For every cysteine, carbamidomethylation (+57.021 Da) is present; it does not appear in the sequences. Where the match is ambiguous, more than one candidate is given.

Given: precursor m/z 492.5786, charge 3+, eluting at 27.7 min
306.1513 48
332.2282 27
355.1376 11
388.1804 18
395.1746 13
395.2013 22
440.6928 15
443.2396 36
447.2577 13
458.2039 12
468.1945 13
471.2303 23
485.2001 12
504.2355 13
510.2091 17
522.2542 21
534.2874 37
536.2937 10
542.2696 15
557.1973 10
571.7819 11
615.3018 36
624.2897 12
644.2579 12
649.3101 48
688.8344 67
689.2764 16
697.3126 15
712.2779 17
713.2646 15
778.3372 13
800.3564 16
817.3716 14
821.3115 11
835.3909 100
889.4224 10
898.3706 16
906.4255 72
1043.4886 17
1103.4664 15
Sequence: VFSVHAWDSDGKK (prob. 99%)
Modifications: none
Elemental formula: C67H98N18O20
Calculated monoisotopic mass: 1474.7205 Da
Explained intensity: 58%
Cleavages seen: 10 of 12
Source protein: Cadherin-1 (LOC113106334, A0A6P6PS88)
Precursor neutral mass: 1474.714 Da
Order not shown by the fragments: G11-K13
Matched peaks:
306.1513 48 none
332.2282 27 y3
355.1376 11 none
388.1804 18 SDGK internal
395.1746 13 none
395.2013 22 SVHA internal
440.6928 15 none
443.2396 36 none
447.2577 13 y4
458.2039 12 none
468.1945 13 none
471.2303 23 none
485.2001 12 none
504.2355 13 none
510.2091 17 HAWD internal
522.2542 21 y9^2
534.2874 37 y5
536.2937 10 none
542.2696 15 none
557.1973 10 none
571.7819 11 y10^2
615.3018 36 y11^2
624.2897 12 none
644.2579 12 none
649.3101 48 y6
688.8344 67 y12^2
689.2764 16 none
697.3126 15 none
712.2779 17 none
713.2646 15 none
778.3372 13 none
800.3564 16 none
817.3716 14 y7-H2O
821.3115 11 none
835.3909 100 y7
889.4224 10 y8-NH3
898.3706 16 none
906.4255 72 y8
1043.4886 17 y9
1103.4664 15 none

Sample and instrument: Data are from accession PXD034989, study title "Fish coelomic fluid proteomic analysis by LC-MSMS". Enzyme: trypsin. MS/MS acquired on timsTOF Pro.